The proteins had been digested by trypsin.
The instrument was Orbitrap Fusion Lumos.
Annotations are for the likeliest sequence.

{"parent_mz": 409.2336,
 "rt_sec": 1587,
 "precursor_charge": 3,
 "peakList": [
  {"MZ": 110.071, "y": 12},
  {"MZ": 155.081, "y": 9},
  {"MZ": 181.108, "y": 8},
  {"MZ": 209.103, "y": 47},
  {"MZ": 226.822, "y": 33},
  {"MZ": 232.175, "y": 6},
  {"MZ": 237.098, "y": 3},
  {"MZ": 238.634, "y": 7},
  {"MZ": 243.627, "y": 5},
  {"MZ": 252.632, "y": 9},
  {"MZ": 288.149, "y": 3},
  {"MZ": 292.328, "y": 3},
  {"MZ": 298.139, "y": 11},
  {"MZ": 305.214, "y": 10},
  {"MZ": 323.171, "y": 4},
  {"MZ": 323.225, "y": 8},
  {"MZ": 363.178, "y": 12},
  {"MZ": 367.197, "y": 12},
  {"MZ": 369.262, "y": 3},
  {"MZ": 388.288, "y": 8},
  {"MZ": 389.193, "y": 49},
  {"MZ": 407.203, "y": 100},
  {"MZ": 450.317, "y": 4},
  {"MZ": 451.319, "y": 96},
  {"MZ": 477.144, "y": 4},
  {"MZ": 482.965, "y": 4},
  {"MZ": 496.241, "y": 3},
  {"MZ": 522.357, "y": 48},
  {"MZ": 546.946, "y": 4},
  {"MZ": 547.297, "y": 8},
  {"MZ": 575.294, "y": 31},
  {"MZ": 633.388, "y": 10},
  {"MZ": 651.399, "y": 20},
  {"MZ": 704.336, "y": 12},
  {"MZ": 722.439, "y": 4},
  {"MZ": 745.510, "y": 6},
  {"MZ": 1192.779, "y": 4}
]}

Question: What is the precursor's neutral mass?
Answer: Taking the proton mass 1.00728 off the m/z and then multiplying by 3 gives 1224.679 Da.

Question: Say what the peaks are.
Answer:
110.07,H immonium
181.11,a2
209.10,b2
243.63,b5-H2O^2+
252.63,b5^2+
288.15,b6^2+
298.14,int. PAE
305.21,tag ion
367.20,int. APTP
389.19,b4-H2O
407.20,b4
451.32,y1
496.24,int. PTPAE
522.36,y2
547.30,a6
575.29,b6
633.39,y3-H2O
651.40,y3
704.34,b7
722.44,y4

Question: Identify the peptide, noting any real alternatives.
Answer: HAPTPAEAK[+304.2071]
Reliability: 0.99

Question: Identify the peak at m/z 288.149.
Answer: At m/z 288.149 the ion is b6^2+, which denotes the first 6 residues (HAPTPA), charge 2+.

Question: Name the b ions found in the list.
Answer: b2, b4, b5, b6 and b7.

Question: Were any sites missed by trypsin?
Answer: None present.

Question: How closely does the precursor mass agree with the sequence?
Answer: m/z calculated: 409.2335. Resulting error: +0.2 ppm.